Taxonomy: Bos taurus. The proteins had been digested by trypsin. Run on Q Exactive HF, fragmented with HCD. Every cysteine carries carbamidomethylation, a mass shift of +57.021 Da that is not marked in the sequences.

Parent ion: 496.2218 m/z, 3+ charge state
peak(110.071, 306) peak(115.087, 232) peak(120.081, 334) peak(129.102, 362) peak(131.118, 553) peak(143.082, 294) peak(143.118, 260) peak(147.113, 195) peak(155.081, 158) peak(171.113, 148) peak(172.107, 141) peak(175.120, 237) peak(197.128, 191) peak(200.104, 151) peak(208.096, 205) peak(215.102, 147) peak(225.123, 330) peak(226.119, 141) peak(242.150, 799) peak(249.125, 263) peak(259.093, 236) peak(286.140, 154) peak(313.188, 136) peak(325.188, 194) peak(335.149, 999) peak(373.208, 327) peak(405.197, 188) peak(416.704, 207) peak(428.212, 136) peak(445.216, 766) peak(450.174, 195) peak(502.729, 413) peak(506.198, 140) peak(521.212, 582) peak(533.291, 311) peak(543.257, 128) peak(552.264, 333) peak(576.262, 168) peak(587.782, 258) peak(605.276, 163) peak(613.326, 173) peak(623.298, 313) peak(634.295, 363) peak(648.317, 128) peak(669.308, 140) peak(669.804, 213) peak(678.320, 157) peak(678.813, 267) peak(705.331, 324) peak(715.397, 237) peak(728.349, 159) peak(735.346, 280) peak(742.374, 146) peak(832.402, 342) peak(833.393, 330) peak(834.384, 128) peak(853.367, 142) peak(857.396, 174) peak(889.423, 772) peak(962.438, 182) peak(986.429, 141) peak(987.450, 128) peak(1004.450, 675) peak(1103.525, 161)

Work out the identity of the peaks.
110.071: H immonium
175.120: y1
313.188: int(QAL)
335.149: y2
450.174: y3
521.212: y4
605.276: y10-H2O++
634.295: y5
669.308: y11-H2O++
669.804: y11-NH3++
678.320: y11++
705.331: y6
833.393: y7
853.367: b7
962.438: y8

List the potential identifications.
MQQHEQALADCR (secure, 99%)

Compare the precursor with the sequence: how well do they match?
The calculated m/z equals 496.2224; accordingly, the error equals -1.1 ppm.

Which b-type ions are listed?
b7.